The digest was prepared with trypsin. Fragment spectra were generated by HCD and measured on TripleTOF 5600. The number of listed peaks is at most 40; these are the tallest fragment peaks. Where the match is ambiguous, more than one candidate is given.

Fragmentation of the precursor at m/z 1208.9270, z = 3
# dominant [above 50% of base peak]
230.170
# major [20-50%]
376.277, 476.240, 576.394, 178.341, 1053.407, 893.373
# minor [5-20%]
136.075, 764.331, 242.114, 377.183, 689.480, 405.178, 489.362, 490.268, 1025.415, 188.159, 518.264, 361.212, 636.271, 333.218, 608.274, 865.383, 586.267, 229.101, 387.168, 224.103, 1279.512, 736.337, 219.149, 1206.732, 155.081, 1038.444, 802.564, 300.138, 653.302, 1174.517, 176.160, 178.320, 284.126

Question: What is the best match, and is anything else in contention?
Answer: [+229.1629]-MDC[+57.0215]QEC[+57.0215]PEGYRVTYTPMAPGSYLISIK[+229.1629]
Certainty: high, 99%

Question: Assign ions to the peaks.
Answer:
mz,ion
376.277,y1
489.362,y2
576.394,y3
689.480,y4
802.564,y5
1206.732,y9
361.212,b1
476.240,b2
636.271,b3
764.331,b4
893.373,b5
1053.407,b6
1279.512,b8
1174.517,b17^2
333.218,a1
608.274,a3
736.337,a4
865.383,a5
1025.415,a6
155.081,int PG
224.103,int PGS-H2O
229.101,int PM
242.114,int PGS
284.126,int PEG
300.138,int PMA
405.178,int PGSY
518.264,int PGSYL
136.075,Imm-Y
230.170,whole tag

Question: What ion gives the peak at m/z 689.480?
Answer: It is y4 at m/z 689.480: the last 4 residues (ISIK), charge 1+.